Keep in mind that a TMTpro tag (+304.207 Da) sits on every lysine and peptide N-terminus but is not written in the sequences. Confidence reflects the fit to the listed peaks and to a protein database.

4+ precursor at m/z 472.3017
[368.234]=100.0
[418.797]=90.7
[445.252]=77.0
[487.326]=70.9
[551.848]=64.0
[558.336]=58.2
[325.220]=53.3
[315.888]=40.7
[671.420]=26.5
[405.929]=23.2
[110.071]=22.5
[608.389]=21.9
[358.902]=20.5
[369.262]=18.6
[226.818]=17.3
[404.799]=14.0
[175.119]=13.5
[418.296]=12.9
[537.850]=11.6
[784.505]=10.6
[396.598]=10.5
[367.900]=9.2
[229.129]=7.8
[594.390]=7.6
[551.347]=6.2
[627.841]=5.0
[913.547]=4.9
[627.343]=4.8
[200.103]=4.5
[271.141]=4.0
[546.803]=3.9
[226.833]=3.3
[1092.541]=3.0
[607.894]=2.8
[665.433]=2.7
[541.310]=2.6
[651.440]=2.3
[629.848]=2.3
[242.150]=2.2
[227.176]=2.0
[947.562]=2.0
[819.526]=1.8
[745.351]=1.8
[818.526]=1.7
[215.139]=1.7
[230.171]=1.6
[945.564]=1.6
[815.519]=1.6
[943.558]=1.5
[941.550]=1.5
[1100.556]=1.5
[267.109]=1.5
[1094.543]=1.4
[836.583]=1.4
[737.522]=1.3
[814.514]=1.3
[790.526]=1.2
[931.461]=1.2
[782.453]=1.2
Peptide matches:
* KVHELLLGAAAR, 99%
Mods: only the fixed ones
Elemental formula: C73[13C]14H150N20[15N]4O21
Monoisotopic mass: 1885.1758 Da
Mass error: +1.0 ppm
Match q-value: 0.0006
Species: Bdellovibrio bacteriovorus
Order taken from the database: G8-A11
Fragment assignments: 110.07: imm(H) | 175.12: y1 | 200.10: int. GAA | 227.18: int. LL | 229.13: y2-17 | 242.15: int. LGA | 267.11: int. HE | 271.14: int. GAAA | 325.22: b3^3+ | 368.23: b4^3+ | 369.26: b1^2+ | 405.93: b5^3+ | 418.80: b2^2+ | 445.25: y5 | 487.33: b3^2+ | 541.31: y6-17 | 551.85: b4^2+ | 558.34: y6 | 608.39: b5^2+ | 671.42: y7 | 737.52: b1 | 784.51: y8 | 836.58: b2 | 913.55: y9

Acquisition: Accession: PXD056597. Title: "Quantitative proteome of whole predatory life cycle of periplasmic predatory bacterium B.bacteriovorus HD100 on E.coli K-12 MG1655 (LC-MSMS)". Material from Bdellovibrio bacteriovorus HD100 was analysed. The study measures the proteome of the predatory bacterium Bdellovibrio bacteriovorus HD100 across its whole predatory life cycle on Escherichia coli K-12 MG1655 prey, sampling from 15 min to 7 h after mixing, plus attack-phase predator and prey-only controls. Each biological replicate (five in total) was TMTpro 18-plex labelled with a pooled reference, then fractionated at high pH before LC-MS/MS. Sample details: strain: HD100 and K-12 MG1655; material: cell pellet; genotype: wild type; medium: Ca/HEPES buffer. Peptides were generated by digestion with trypsin. Acquisition was done on Orbitrap Fusion Lumos.